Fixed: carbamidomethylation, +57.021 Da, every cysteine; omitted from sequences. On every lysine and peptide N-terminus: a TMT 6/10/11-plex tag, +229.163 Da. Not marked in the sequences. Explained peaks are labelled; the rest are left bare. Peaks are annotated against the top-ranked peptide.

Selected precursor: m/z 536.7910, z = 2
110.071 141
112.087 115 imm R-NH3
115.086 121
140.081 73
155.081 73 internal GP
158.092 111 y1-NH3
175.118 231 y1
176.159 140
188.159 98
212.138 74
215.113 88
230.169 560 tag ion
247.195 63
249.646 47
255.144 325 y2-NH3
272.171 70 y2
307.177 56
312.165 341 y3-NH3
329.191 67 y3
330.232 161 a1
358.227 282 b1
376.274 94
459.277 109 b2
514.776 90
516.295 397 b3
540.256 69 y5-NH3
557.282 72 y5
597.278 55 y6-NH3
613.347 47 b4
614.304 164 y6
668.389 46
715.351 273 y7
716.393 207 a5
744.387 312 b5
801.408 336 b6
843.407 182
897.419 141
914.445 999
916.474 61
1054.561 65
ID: QTGPMGPR
Posterior probability: 99%
Competing matches: none
PTMs: only the fixed ones; Chemical formula: C42[13C]4H78N13[15N]O13S; Precursor mass error: -2.2 ppm; Cleavages seen: 7 of 7; From protein: Uncharacterized protein (NEMVEDRAFT_v1g205488, A7S1U6); Protein positions: 218-225; Taxon: Nematostella vectensis; Termini: one end was not made by the enzyme

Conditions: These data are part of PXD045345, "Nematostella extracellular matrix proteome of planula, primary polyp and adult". The sample is from Nematostella vectensis. The sample: material: decellularized mesoglea (extracellular matrix). Protein cleavage by trypsin. Analysis was carried out on Q Exactive.